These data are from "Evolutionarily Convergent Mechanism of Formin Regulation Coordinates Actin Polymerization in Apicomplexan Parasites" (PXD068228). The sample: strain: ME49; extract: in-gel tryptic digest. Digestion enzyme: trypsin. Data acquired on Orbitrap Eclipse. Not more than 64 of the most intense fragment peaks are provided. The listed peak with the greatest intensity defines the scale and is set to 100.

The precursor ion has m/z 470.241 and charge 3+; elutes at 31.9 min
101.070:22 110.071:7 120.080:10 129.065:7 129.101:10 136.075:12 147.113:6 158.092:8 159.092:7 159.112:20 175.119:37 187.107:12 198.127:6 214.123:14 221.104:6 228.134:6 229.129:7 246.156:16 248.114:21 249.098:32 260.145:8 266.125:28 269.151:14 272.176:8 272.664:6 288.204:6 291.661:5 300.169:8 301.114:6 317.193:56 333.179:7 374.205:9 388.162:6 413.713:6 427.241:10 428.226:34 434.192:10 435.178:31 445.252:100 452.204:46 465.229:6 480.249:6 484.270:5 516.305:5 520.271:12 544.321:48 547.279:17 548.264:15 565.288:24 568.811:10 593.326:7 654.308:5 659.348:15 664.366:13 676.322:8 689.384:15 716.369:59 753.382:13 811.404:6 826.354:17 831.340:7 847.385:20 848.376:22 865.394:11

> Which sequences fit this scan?
  QHWLQGDVQAAR | very high, 99%

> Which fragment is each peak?
* 101.070 = a1+
* 110.071 = imm H
* 158.092 = y1-NH3+
* 159.092 = imm W
* 175.119 = y1+
* 228.134 = int. VQ
* 229.129 = y2-NH3+
* 246.156 = y2+
* 248.114 = b2-H2O+
* 249.098 = b2-NH3+
* 266.125 = b2+
* 272.664 = y5++
* 300.169 = y3-NH3+
* 301.114 = int. QGD
* 317.193 = y3+
* 413.713 = y8-H2O++
* 427.241 = y4-H2O+
* 428.226 = y4-NH3+
* 434.192 = b3-H2O+
* 435.178 = b3-NH3+
* 445.252 = y4+
* 452.204 = b3+
* 544.321 = y5+
* 547.279 = b4-H2O+
* 548.264 = b4-NH3+
* 565.288 = b4+
* 659.348 = y6+
* 676.322 = b5-NH3+
* 716.369 = y7+
* 847.385 = b7-H2O+
* 848.376 = b7-NH3+
* 865.394 = b7+

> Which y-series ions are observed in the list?
y1, y2, y3, y4, y5, y6 and y7.